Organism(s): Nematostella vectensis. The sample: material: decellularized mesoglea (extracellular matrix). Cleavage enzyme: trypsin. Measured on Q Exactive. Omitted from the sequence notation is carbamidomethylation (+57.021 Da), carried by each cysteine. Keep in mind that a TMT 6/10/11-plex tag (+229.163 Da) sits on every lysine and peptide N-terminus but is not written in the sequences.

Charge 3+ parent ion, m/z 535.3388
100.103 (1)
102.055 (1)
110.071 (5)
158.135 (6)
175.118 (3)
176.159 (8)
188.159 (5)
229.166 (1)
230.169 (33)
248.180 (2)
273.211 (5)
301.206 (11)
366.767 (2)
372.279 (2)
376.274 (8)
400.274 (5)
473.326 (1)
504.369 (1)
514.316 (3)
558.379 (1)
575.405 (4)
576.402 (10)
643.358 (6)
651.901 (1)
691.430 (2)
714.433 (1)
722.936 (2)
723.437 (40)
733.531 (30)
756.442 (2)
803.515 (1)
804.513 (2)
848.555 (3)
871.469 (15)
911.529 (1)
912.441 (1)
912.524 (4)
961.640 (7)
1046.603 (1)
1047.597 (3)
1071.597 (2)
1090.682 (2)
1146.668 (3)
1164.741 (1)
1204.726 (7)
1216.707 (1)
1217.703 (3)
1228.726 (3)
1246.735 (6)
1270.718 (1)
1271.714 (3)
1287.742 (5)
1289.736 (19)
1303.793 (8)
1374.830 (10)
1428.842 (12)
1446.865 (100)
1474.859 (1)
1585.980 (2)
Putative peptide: AVNELDKK - firm
Modifications: only the fixed ones
Molecular formula: C63[13C]12H129N14[15N]3O20
Precursor mass error: +2.0 ppm
Matched intensity: 35%
Measured neutral mass: 1602.995 Da
Residues the ladder does not order: none
Annotation: 102.055: Imm-E, 230.169: whole tag, 273.211: a1, 301.206: b1, 372.279: a2, 376.274: y1, 400.274: b2, 514.316: b3, 643.358: b4, 733.531: y2, 756.442: b5, 848.555: y3, 871.469: b6, 961.640: y4, 1090.682: y5, 1204.726: y6, 1228.726: b7, 1303.793: y7